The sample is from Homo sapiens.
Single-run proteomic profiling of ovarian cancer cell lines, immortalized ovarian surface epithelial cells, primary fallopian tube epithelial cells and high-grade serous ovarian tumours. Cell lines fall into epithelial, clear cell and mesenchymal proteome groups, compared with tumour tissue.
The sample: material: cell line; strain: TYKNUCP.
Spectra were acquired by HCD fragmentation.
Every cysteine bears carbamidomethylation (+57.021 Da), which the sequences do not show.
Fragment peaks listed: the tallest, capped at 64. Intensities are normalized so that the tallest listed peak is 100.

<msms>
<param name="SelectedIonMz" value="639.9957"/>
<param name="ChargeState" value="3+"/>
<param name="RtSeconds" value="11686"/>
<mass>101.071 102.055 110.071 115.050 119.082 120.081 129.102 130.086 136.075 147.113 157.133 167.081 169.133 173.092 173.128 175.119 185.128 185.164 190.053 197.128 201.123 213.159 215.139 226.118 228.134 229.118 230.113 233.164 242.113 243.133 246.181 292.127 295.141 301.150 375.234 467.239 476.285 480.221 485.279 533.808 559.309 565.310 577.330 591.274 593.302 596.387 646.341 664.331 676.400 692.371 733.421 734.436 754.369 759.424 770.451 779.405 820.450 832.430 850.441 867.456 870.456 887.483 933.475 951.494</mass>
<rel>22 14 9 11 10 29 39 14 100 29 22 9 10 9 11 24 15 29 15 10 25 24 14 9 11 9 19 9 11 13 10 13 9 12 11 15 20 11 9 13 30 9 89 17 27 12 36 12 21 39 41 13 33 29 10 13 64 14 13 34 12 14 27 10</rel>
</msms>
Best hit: DLNHLVSATM(ox)SGVTTSLR (almost certain, 99%)
Mods: oxidation on M10 | Precursor error: +1.4 ppm | Explained intensity: 37% | Bonds covered: 14 of 17 | Precursor neutral mass: 1916.965 Da | Order taken from the database: D1-L2, N3-H4, S16-L17
Explained peaks:
175.119  y_1
375.234  y_3
476.285  y_4
577.330  y_5
676.400  y_6
733.421  y_7
820.450  y_8
229.118  b_2
480.221  b_4
593.302  b_5
692.371  b_6
779.405  b_7
850.441  b_8
951.494  b_9
832.430  b_8-18
933.475  b_9-18
467.239  b_9-18^2
201.123  a_2
565.310  a_5
110.071  immonium H